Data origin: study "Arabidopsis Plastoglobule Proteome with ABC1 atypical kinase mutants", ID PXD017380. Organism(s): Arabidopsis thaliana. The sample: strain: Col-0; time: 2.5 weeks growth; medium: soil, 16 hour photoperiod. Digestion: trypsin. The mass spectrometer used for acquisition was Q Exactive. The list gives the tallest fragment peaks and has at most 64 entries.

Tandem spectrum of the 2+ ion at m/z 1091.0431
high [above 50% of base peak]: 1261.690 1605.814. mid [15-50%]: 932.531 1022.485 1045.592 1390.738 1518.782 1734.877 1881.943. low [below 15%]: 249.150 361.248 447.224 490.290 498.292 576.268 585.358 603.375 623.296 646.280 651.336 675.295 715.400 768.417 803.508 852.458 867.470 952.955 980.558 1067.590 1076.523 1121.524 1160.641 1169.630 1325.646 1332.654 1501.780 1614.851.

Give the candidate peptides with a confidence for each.
AEVFESQETDIESLLETLK
Conf.: 90%

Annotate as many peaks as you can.
361.248 is y3; 447.224 is b4; 490.290 is y4; 576.268 is b5; 585.358 is y5-H2O; 603.375 is y5; 932.531 is y8; 1160.641 is y10; 1261.690 is y11; 1390.738 is y12; 1501.780 is y13-NH3; 1518.782 is y13; 1605.814 is y14; 1734.877 is y15; 1881.943 is y16

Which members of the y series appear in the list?
y3, y4, y5, y8, y10, y11, y12, y13, y14, y15 and y16.

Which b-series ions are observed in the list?
b4 and b5.

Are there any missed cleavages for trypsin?
Zero missed sites.